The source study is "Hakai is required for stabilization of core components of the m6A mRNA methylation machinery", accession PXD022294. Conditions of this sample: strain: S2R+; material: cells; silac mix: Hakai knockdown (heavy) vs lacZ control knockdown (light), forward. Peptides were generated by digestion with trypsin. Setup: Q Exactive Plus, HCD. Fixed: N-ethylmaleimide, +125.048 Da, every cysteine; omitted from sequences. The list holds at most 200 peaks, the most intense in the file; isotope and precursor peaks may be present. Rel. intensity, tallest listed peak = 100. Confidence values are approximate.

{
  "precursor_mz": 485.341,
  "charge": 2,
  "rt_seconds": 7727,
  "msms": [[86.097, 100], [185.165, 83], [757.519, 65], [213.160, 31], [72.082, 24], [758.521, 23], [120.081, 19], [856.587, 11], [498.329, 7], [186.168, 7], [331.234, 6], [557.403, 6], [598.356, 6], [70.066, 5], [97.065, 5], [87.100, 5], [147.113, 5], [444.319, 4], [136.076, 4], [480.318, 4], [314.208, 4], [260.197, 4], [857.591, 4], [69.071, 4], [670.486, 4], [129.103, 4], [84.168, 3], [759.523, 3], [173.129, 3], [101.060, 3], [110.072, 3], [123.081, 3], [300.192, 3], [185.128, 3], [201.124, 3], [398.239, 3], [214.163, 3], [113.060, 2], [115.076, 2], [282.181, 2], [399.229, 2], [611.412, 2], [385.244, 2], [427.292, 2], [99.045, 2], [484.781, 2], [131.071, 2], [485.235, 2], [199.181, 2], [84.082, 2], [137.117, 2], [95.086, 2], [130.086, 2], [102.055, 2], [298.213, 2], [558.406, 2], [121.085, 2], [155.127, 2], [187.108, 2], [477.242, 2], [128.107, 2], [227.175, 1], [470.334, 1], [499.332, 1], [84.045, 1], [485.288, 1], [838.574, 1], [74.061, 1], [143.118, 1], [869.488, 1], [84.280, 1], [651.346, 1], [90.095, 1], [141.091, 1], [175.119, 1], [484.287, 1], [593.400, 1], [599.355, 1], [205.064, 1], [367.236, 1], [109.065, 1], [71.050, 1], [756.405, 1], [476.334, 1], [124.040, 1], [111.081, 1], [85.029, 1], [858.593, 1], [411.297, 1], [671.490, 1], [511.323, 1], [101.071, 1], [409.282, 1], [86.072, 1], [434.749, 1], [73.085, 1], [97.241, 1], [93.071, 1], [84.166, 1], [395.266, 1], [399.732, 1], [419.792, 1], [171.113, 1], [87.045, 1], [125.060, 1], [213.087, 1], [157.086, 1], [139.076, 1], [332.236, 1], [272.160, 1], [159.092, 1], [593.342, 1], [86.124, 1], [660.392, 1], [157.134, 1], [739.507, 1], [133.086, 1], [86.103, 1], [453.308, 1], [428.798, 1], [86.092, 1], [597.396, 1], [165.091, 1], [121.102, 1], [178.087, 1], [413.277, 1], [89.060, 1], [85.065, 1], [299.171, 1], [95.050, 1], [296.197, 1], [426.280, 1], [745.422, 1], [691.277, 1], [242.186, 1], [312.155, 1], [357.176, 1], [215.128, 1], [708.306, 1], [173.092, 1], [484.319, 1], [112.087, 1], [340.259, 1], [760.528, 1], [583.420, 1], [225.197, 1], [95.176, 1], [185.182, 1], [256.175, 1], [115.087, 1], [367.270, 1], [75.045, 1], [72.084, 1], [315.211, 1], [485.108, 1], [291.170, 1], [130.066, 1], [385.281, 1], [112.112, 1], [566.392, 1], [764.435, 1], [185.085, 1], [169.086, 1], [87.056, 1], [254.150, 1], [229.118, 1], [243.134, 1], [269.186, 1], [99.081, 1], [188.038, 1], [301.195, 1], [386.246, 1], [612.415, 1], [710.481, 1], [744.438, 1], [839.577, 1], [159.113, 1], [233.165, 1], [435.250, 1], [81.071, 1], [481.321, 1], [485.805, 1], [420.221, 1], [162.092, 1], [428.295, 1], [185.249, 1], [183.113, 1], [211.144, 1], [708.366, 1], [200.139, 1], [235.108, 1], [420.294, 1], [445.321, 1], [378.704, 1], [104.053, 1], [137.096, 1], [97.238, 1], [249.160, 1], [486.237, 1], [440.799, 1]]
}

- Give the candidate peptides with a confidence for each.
  IVSLLLALK, 0.99

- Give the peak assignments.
  147.113 y_1, 260.197 y_2, 331.234 y_3, 444.319 y_4, 557.403 y_5, 670.486 y_6, 757.519 y_7, 856.587 y_8, 428.798 y_8^2, 213.160 b_2, 300.192 b_3, 413.277 b_4, 710.481 b_7, 129.103 y_1-H2O, 130.086 y_1-NH3, 242.186 y_2-H2O, 314.208 y_3-NH3, 427.292 y_4-NH3, 739.507 y_7-H2O, 838.574 y_8-H2O, 419.792 y_8-H2O^2, 282.181 b_3-H2O, 395.266 b_4-H2O, 185.165 a_2, 385.281 a_4, 476.334 precursor-H2O^2, 157.134 LA-CO internal, 159.113 VS-CO internal, 173.129 SL-CO internal, 183.113 SL-H2O internal, 185.128 LA internal, 187.108 VS internal, 199.181 LL-CO internal, 201.124 SL internal, 227.175 LL internal, 298.213 LLA internal, 340.259 LLL internal, 411.297 LLLA internal, 72.082 immonium V, 84.082 immonium K-NH3, 86.097 immonium L/I, 73.085 immonium V iso1, 186.168 a_2 iso1, 214.163 b_2 iso1, 301.195 b_3 iso1, 315.211 y_3-NH3 iso1, 332.236 y_3 iso1, 420.294 y_8-H2O^2 iso1, 428.295 y_4-NH3 iso1, 445.321 y_4 iso1, 558.406 y_5 iso1, 671.490 y_6 iso1, 758.521 y_7 iso1, 759.523 y_7 iso2, 760.528 y_7 iso3, 839.577 y_8-H2O iso1, 857.591 y_8 iso1, 858.593 y_8 iso2